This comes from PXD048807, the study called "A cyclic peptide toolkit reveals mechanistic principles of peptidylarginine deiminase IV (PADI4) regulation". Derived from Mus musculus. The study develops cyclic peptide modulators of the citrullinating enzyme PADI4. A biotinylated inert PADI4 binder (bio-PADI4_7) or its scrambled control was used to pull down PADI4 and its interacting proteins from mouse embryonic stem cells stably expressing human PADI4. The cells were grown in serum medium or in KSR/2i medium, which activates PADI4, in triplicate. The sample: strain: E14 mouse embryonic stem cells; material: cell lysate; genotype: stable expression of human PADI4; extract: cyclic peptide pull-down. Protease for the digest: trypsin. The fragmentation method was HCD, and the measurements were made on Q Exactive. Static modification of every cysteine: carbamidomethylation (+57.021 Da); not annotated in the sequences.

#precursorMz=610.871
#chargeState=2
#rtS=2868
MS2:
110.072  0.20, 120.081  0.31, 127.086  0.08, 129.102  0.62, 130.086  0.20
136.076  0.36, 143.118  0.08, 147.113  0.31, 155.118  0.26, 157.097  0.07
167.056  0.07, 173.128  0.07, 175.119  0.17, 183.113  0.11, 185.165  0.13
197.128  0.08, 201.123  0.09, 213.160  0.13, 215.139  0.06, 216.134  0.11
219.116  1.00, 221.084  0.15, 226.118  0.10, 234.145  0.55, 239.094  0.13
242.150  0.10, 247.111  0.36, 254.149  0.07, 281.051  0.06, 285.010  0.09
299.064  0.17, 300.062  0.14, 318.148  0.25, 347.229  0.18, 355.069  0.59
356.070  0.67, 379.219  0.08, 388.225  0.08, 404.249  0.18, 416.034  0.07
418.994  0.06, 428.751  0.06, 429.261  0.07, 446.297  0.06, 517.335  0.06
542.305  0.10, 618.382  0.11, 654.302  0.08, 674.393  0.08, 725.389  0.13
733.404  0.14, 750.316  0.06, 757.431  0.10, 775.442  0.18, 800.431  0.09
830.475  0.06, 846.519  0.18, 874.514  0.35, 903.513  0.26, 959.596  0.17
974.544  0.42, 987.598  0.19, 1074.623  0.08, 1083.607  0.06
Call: RQLYLTVLSK (confident)
Modified residues: none
Molecular formula: C56H97N15O15
Monoisotopic mass: 1219.7289 Da
Matched intensity: 32%
Bond coverage: 5 of 9
From protein: Exportin-1 (Xpo1, Q6P5F9)
Measured neutral mass: 1219.727 Da
Ions assigned: y1 at 147.113; y2 at 234.145; y3 at 347.229; y4 at 446.297; b5 at 674.393; b6 at 775.442; b6 2+ at 388.225; b7 at 874.514; b8 at 987.598; b9 at 1074.623; y1-H2O at 129.102; y1-NH3 at 130.086; y2-H2O at 216.134; b6-H2O at 757.431; b6-H2O 2+ at 379.219; b7-H2O 2+ at 428.751; a7 at 846.519; imm(Y) at 136.076